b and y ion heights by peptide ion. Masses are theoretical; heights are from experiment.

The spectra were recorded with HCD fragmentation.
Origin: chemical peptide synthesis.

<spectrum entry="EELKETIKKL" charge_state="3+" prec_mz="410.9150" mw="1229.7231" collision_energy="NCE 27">
<peak_mz>550.322 486.826 430.284 388.292 260.197 301.715 501.376 731.466 602.424 132.102 259.092 366.237 251.192 859.561 730.362 629.314 500.271 971.541 194.650 843.446</peak_mz>
<relInt>100 41 35 25 15 14 9 9 7 6 6 6 4 3 2 1 1 1 1 1</relInt>
<annotation>"b9^2+" "y8^2+" "y7^2+" "y3" "y2" "y5^2+" "y4" "y6" "y5" "y1" "b2" "y6^2+" "y4^2+" "y7" "b6" "b5" "b4" "b8" "y3^2+" "b7"</annotation>
</spectrum>

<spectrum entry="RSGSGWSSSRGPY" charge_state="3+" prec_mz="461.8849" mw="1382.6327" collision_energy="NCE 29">
<peak_mz>445.215 666.321 753.353 579.289 631.295 553.260 316.151 388.194 718.327 333.664 279.134 377.180 524.750 492.257 336.155 359.667 182.081 244.140 301.162 470.220 290.148 601.787 805.359 614.273 939.432 403.183</peak_mz>
<relInt>100 60 59 36 33 13 12 12 11 7 6 6 6 6 5 4 3 2 1 1 1 1 1 1 1 1</relInt>
<annotation>"b5" "y6" "y7" "y5" "b6" "b11^2+" "b6^2+" "b4" "b7" "y6^2+" "y2" "y7^2+" "b10^2+" "y4" "y3" "b7^2+" "y1" "b2" "b3" "y8^2+" "y5^2+" "b12^2+" "b8" "y12^2+" "y8" "b8^2+"</annotation>
</spectrum>

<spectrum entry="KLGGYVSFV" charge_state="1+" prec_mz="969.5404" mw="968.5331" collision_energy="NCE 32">
<peak_mz>618.361 519.293 705.393 852.461 356.229 265.155 299.208 352.187 242.186 841.445 451.255 728.361 614.318</peak_mz>
<relInt>100 59 42 41 9 9 8 7 5 4 4 2 1</relInt>
<annotation>"b6" "b5" "b7" "b8" "b4" "y2" "b3" "y3" "b2" "y8" "y4" "y7" "y5"</annotation>
</spectrum>